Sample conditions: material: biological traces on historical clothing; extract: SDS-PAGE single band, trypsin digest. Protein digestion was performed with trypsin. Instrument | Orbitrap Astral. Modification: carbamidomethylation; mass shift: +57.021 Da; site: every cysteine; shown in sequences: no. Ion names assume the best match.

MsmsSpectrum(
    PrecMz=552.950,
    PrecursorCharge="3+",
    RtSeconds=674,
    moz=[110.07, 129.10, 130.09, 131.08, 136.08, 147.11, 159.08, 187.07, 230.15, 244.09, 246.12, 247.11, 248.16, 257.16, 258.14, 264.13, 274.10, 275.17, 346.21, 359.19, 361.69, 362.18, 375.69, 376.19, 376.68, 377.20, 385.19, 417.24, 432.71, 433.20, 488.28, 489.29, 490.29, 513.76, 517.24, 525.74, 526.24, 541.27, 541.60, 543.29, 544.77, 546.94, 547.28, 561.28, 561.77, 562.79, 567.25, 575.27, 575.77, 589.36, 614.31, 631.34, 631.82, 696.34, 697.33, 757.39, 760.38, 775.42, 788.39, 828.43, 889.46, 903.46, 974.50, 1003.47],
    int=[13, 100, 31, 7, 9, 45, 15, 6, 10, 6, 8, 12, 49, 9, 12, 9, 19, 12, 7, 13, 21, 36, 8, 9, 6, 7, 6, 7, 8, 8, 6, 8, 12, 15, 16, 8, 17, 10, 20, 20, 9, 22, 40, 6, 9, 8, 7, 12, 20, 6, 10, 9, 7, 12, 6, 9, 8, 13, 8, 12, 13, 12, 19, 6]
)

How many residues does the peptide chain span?
14 residues.

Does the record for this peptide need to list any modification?
Negative.

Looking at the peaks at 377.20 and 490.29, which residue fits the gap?
The difference is 113.09, which corresponds to leucine or isoleucine (L/I), residue mass 113.08.

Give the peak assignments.
y1 (147.11), y2 (248.16), y3 (377.20), y4 (490.29), y5 (589.36), y7 (775.42), y8 (889.46), y9++ (513.76), y1-H2O (129.10), y1-NH3 (130.09), y2-H2O (230.15), y3-H2O (359.19), b4-NH3 (517.24), b6-H2O++ (375.69), b7-H2O++ (432.71), b7-NH3++ (433.20), b9-H2O++ (525.74), b9-NH3++ (526.24), b10-H2O++ (575.27), b10-NH3++ (575.77), b11-H2O++ (631.82), b12-H2O++ (696.34), a2 (264.13), p-H2O+++ (546.94), p-NH3+++ (547.28), internal GE-CO (159.08), internal GE (187.07), imm(H) (110.07), imm(Y) (136.08)

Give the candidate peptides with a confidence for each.
QYKNPHNGEVIETK (prob. 99%)